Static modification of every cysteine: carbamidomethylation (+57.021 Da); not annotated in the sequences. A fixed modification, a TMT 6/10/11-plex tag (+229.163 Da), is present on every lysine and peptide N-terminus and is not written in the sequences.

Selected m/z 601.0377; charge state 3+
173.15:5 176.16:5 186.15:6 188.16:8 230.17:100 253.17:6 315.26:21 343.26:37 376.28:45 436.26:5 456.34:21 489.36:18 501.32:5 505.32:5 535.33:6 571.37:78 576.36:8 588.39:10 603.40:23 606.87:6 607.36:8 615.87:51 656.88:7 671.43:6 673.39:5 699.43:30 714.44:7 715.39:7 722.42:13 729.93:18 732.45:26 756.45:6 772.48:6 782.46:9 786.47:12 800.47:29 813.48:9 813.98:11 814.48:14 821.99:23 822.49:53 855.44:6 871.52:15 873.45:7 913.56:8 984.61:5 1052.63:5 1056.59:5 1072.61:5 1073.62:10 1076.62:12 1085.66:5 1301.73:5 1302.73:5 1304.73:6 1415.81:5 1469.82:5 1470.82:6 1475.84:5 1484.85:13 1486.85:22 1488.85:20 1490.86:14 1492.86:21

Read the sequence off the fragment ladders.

Precursor (3+) at m/z 601.0377: neutral mass 1800.091 Da.

The y-ion series, read from the C-terminus, with a start of 19.018 (water plus a proton):
y1 376.28: +357.26 = K(+229.16)
y2 489.36: +113.08 = L/I
y3 603.40: +114.04 = N
y4 732.45: +129.05 = E
Interval from the last y ion to the full peptide (MH+): 1068.65 = residues not identified by this step

b series, read from the N-terminus, starting from a proton (1.007):
b1 343.26: +342.25 = L/I with the terminal +229.16
b2 456.34: +113.08 = L/I
b3 571.37: +115.03 = possibly D
b4 699.43: +128.06 = Q
b5 800.47: +101.04 = T
b6 913.56: +113.09 = L/I

b 913.56 plus y 732.45 differs from the neutral mass plus two protons by 156.10 = R

These singly charged ions give only part of the sequence: LL[115.03 Da]QTLRENLK. L stands for leucine or isoleucine, which have the same mass.

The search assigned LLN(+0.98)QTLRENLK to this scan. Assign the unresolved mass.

N(+0.98) accounts for the 115.03 gap (calc. 115.027).
Total: 1800.087 Da calculated, 1800.091 Da from the precursor.

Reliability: 0.99
Ion assignments: 230.17 is intact tag, 315.26 is a1+, 343.26 is b1+, 376.28 is y1+, 436.26 is y5-NH3++, 456.34 is b2+, 489.36 is y2+, 501.32 is y6++, 535.33 is b7++, 571.37 is b3+, 603.40 is y3+, 606.87 is y8-H2O++, 607.36 is y8-NH3++, 615.87 is y8++, 656.88 is b9++, 671.43 is a4+, 673.39 is y9++, 699.43 is b4+, 714.44 is y4-H2O+, 729.93 is y10++, 732.45 is y4+, 772.48 is a5+, 782.46 is b5-H2O+, 800.47 is b5+, 871.52 is y5-NH3+, 913.56 is b6+, 984.61 is y6-NH3+, 1052.63 is b7-NH3+, 1085.66 is y7-NH3+